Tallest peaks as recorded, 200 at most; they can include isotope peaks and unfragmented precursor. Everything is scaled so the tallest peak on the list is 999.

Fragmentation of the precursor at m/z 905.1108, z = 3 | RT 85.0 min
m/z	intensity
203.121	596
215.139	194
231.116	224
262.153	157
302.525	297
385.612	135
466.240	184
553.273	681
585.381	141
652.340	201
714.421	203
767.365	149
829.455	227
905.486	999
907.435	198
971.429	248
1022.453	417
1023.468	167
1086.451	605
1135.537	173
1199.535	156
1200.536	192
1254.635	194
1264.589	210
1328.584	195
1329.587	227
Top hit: MVLKLEDPTSGTIEIDGM[+15.9949]DVSGFSR (0.99)
Mods: oxidation on M18
Calculated monoisotopic mass: 2712.2986 Da
Error: +4.4 ppm
Share of listed intensity explained: 73%
Bonds covered: 13 of 24
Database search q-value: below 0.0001
Source protein: ABC transporter ATP-binding protein (MLI01_17740, A0A4Y4B7W5)
Protein positions: 346-370
Matched peaks:
y2: 262.153
y4: 466.240
y5: 553.273
y6: 652.340
y7: 767.365
y9: 971.429
y10: 1086.451
y11: 1199.535
y12: 1328.584
b2: 231.116
b5: 585.381
b6: 714.421
b7: 829.455
y10-CH4SO: 1022.453
y11-CH4SO: 1135.537
b12-H2O: 1254.635
a2: 203.121
internal TI: 215.139
y11 iso1: 1200.536
y12 iso1: 1329.587

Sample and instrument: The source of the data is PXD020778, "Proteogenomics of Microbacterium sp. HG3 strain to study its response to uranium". Species of origin: Microbacterium sp. Cleaved with trypsin. Spectra were acquired on Q Exactive HF.